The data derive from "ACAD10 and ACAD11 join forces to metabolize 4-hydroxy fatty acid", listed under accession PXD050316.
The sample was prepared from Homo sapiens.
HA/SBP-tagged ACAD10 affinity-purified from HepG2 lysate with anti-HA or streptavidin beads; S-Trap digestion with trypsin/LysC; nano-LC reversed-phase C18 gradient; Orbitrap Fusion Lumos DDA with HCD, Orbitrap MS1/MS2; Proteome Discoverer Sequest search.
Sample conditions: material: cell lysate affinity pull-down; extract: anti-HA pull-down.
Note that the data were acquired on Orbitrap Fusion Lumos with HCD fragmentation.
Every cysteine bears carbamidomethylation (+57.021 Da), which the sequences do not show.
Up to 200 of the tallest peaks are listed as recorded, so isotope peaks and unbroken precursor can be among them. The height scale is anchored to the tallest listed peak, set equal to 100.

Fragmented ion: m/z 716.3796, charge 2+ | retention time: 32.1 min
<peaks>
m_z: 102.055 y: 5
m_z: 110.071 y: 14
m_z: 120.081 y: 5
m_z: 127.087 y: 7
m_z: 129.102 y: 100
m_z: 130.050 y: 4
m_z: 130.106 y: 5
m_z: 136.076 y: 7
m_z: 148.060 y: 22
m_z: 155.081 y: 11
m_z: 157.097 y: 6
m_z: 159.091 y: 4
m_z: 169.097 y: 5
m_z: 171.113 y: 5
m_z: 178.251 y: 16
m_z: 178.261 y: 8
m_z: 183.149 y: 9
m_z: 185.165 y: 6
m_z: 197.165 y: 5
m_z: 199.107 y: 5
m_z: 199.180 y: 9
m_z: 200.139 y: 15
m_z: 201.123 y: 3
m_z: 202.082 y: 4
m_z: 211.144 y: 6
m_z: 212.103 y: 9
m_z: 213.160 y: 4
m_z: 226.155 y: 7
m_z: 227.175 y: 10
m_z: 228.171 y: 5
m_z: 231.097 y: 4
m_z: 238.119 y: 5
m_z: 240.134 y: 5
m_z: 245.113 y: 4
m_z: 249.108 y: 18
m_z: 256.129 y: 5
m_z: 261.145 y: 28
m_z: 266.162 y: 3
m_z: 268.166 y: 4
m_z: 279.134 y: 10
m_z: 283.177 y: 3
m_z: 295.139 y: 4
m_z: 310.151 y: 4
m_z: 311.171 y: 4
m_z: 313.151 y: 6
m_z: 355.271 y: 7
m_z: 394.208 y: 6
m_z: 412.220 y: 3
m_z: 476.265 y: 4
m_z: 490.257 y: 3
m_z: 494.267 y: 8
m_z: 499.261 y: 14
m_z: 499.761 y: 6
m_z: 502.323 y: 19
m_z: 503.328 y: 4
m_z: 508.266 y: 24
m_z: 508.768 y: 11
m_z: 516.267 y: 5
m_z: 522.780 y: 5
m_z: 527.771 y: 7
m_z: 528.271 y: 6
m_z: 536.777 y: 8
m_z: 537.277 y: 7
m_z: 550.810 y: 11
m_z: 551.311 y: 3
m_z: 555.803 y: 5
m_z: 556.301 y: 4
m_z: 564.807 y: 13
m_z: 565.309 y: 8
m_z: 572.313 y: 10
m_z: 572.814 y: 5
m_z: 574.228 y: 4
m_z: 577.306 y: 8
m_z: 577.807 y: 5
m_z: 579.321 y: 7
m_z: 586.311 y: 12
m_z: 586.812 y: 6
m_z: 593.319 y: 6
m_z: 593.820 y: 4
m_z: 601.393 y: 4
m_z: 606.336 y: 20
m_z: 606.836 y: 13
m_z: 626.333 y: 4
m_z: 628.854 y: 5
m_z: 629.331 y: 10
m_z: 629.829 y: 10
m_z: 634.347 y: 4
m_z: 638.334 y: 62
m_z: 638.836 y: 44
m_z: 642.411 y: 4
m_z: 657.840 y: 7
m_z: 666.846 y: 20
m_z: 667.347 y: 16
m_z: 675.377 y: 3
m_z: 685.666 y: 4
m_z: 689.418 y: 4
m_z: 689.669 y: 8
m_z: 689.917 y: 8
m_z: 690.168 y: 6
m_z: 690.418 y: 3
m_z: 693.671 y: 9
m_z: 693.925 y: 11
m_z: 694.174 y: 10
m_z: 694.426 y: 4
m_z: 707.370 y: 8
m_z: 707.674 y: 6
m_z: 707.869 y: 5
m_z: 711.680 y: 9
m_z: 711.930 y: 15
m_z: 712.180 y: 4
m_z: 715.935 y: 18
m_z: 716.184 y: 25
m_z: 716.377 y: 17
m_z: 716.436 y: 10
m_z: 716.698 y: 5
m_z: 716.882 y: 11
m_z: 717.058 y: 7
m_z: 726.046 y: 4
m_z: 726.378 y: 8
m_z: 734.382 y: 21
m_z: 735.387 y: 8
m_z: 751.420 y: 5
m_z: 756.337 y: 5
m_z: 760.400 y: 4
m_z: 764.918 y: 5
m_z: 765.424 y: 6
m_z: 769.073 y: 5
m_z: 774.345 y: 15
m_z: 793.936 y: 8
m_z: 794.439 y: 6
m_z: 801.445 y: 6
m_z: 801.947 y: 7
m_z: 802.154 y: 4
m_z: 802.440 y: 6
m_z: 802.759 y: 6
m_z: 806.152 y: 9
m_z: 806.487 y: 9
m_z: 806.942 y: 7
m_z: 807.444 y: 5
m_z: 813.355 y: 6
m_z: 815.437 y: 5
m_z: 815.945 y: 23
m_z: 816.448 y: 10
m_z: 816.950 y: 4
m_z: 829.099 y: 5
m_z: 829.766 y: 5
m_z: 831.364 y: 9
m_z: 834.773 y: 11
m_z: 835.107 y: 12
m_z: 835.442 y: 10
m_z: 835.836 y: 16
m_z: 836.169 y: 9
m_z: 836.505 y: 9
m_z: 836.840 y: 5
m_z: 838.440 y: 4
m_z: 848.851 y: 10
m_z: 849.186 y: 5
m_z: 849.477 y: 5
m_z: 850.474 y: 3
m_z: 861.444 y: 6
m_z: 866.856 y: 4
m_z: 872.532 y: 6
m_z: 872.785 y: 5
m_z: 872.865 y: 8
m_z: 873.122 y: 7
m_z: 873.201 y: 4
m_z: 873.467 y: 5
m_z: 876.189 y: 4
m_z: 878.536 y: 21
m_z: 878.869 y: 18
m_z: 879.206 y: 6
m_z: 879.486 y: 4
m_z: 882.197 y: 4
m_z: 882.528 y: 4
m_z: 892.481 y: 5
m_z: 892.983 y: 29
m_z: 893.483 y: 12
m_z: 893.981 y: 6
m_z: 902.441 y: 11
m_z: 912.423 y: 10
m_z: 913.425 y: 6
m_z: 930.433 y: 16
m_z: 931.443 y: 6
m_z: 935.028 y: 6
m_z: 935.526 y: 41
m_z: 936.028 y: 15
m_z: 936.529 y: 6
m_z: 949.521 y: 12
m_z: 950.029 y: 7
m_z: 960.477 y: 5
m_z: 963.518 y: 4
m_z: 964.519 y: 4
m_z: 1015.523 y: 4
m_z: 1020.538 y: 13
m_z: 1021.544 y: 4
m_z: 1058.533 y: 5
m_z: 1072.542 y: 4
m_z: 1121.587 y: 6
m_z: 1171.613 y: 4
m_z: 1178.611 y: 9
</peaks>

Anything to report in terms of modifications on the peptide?
Yes. The peptide carries the following: oxidation on M8.

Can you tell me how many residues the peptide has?
Residues: 14.

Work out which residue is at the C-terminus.
Glutamate, symbol E.

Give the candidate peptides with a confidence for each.
* VGPGTGNM(ox)TVKLLE - 0.99

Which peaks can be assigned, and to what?
ion	m/z
E immonium	102.055
a2	129.102
y1-H2O	130.050
a2 isotope	130.106
y1	148.060
b2	157.097
GPG internal	212.103
a3	226.155
PGT-H2O internal	238.119
PGT internal	256.129
y2	261.145
a4	283.177
b4	311.171
GPGT internal	313.151
KLL internal	355.271
b5-H2O	394.208
b5	412.220
y4	502.323
y4 isotope	503.328
PGTGNM(ox) internal	574.228
b12-H2O++	577.306
b12-H2O++ isotope	577.807
b12++	586.311
b12++ isotope	586.812
y5	601.393
y12-CH4SO++	606.336
y12-CH4SO++ isotope	606.836
y12-H2O++	629.331
y12-H2O++ isotope	629.829
y12++	638.334
y12++ isotope	638.836
y13-H2O++	657.840
y13++	666.846
y13++ isotope	667.347
prec-H2O++	707.370
prec-H2O++ isotope	707.869
prec++	716.377
prec++ isotope	716.882
b9-H2O	813.355
b9	831.364
y7	849.477
y7 isotope	850.474
a10	902.441
b10-H2O	912.423
b10-H2O isotope	913.425
b10	930.433
b10 isotope	931.443
y8	963.518
y8 isotope	964.519
y9	1020.538
y9 isotope	1021.544
b11	1058.533
y10	1121.587
b12	1171.613
y11	1178.611

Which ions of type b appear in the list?
b2, b4, b5, b9, b10, b11 and b12.

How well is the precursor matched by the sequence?
Calc. m/z 716.3792, error +0.5 ppm.